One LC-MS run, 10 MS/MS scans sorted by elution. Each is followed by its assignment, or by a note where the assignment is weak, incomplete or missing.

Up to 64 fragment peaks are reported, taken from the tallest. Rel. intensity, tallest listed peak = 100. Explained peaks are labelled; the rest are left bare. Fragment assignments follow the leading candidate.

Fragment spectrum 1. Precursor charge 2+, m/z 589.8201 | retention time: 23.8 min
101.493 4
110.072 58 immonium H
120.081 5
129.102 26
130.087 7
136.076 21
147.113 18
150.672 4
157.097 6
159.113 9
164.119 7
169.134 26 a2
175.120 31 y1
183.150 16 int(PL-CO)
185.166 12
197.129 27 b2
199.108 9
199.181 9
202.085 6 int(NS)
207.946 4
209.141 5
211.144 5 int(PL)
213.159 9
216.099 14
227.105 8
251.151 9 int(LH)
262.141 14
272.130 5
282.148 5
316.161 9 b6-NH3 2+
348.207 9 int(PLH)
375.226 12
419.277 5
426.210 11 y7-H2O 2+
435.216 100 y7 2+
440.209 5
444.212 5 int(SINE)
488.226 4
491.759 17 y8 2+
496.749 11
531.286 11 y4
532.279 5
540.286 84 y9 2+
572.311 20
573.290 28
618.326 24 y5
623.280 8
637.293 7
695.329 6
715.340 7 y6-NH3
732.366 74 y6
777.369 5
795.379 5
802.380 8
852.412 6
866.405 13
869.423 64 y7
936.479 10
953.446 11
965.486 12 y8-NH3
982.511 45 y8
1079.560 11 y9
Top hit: VPLHNSINER
Conf.: 99%
Calculated mass: 1177.6204 Da | Error: +4.5 ppm | Explained intensity: 64% | Backbone bonds with an ion: 7 of 9 | Taxon: Saccharomyces cerevisiae

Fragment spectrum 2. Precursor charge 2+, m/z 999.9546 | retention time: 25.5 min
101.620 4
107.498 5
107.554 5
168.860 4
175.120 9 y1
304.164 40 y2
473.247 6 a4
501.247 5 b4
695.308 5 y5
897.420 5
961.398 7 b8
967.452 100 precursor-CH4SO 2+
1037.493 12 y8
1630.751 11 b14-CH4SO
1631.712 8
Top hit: SRQEM[Oxidation]PTDQTIEFDER selected as M+1
Conf.: 90%
Calculated mass: 1996.8796 Da | Explained intensity: 86% | Backbone bonds with an ion: 5 of 15 | Taxon: Saccharomyces cerevisiae

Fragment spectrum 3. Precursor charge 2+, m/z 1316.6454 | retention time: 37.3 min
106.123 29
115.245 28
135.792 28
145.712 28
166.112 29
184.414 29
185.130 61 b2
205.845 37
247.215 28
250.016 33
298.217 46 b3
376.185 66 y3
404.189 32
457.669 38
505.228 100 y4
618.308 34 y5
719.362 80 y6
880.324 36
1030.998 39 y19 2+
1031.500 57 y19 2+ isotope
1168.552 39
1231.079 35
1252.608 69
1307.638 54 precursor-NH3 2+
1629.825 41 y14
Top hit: LAIASDSSGEAPEVNRDSITIENDK selected as M+1
Conf.: 90%
Calculated mass: 2630.2671 Da | Explained intensity: 53% | Backbone bonds with an ion: 8 of 24 | Taxon: Saccharomyces cerevisiae

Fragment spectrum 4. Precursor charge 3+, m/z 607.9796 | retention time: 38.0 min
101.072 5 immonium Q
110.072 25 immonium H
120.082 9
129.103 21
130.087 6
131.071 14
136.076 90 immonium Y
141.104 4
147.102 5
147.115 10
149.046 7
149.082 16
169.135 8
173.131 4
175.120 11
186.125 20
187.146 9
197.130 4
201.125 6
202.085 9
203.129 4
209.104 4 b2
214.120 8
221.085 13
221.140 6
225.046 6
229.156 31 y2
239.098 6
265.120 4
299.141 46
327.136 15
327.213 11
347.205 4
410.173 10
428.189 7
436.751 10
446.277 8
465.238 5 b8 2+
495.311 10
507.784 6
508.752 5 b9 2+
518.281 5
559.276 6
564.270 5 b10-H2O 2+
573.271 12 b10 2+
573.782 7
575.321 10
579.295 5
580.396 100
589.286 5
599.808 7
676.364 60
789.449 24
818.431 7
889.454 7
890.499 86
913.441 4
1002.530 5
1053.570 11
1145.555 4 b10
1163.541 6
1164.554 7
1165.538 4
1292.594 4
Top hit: HAVLHDQQSEAIYTPL
Conf.: 40%

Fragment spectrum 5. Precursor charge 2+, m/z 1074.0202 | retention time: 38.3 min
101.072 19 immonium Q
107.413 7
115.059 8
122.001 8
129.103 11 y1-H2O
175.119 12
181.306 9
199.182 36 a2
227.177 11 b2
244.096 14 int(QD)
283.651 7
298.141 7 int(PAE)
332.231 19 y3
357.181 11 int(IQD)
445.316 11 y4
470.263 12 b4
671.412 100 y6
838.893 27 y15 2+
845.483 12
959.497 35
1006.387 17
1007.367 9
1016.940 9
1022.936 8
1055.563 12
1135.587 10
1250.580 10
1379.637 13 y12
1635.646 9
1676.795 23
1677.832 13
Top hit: IIQDPAEEDDSFDPEIGKK selected as M+1
Conf.: 90%
Calculated mass: 2145.0114 Da | Explained intensity: 57% | Backbone bonds with an ion: 6 of 18 | Taxon: Saccharomyces cerevisiae

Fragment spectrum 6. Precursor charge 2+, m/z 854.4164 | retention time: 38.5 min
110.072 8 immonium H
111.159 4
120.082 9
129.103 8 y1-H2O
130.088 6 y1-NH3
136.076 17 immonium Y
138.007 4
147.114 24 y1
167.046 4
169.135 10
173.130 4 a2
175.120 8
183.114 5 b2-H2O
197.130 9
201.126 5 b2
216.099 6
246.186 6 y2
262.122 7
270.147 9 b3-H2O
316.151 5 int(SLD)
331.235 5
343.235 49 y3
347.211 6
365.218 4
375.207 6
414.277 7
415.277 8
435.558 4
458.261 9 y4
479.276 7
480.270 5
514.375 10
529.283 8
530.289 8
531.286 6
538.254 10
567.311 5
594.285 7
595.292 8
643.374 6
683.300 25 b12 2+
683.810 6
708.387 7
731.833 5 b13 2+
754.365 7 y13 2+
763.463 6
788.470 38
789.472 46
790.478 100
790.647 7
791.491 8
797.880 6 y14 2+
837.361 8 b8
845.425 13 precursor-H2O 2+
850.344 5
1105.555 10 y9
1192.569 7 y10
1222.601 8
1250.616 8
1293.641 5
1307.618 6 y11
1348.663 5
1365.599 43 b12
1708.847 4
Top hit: LSSLDSPDYLHDPVK + a sodium ion in place of a proton (+21.982 Da) (site open)
Conf.: 90%
Taxon: Saccharomyces cerevisiae

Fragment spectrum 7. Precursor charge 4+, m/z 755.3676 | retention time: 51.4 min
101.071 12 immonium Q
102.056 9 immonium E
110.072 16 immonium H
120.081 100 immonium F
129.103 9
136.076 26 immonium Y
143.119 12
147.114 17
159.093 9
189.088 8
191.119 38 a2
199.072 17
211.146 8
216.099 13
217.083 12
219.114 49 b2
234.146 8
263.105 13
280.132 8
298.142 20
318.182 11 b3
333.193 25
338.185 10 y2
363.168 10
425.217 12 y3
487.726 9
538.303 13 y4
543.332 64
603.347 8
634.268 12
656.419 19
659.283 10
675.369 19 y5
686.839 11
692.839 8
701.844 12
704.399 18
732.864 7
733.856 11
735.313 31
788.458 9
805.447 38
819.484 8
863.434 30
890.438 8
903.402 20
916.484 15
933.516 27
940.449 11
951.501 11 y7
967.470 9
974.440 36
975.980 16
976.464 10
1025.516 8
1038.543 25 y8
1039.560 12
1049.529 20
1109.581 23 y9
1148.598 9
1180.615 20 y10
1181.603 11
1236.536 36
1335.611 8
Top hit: FAVANYTEHSLGSGSSTQAASYIHLSYR selected as M+1
Conf.: 45%
Alternative assignments: FAVAN[Deamidated]YTEHSLGSGSSTQAASYIHLSYR, probability 40%
Taxon: Saccharomyces cerevisiae

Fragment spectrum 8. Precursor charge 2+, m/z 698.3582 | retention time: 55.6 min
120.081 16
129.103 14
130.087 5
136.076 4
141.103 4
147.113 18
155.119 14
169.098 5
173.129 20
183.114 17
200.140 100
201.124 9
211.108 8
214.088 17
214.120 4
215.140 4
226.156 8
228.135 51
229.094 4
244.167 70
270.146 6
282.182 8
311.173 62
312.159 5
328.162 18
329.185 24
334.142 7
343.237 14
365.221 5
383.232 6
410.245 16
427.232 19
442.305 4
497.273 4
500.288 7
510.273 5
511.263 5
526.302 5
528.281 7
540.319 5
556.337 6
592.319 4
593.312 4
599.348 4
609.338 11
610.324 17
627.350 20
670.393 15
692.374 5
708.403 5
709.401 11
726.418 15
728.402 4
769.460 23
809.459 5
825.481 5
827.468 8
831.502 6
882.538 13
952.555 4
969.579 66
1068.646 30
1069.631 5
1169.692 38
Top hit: no reliable match

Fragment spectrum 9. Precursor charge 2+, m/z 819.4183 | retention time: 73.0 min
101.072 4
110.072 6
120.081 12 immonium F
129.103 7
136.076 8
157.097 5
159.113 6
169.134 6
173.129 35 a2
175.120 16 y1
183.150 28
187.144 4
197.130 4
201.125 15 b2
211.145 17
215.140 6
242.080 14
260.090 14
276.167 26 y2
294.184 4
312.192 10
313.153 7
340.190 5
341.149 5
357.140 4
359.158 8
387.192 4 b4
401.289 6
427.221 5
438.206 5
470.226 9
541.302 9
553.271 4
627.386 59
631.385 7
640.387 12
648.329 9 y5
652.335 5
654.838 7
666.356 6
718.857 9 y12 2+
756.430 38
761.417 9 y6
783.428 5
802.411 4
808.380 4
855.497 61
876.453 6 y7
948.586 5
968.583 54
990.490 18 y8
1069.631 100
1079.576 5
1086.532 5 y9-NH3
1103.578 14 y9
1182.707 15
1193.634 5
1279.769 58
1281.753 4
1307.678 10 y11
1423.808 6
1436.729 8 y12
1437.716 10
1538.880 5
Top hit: SIEGFLNDLEKDTR selected as M+1
Conf.: 99%
Calculated mass: 1635.8104 Da | Explained intensity: 22% | Backbone bonds with an ion: 10 of 13 | Taxon: Saccharomyces cerevisiae

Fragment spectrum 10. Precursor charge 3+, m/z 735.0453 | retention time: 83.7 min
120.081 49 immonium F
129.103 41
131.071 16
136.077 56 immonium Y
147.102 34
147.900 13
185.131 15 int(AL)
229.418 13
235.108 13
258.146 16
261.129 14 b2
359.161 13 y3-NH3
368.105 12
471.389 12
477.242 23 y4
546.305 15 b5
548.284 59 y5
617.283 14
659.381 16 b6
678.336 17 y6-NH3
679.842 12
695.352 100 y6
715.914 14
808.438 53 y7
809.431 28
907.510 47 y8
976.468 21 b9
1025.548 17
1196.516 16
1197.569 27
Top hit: LM[Oxidation]TALLSDDYGVVLFATSNR selected as M+1
Conf.: 90%
Calculated mass: 2201.1038 Da | Explained intensity: 62% | Backbone bonds with an ion: 9 of 19 | Taxon: Saccharomyces cerevisiae

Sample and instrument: Derived from Saccharomyces cerevisiae. The study screens AMPylated (and phosphorylated) proteins in yeast mitochondria from wild-type cells and cells lacking the SelO-family AMPylase Fmp40. Percoll-purified mitochondria from both strains were analysed label-free, alongside Trx3-myc pull-downs from both backgrounds. A role for Atp16 serine 29 modification in ATP synthase coupling was then tested with point mutants. Experimental condition: material: mitochondria; genotype: fmp40 deletion; method: Orbitrap Exploris 480, DDA positive mode. Proteolytic enzyme: trypsin. Fragmentation was done with HCD.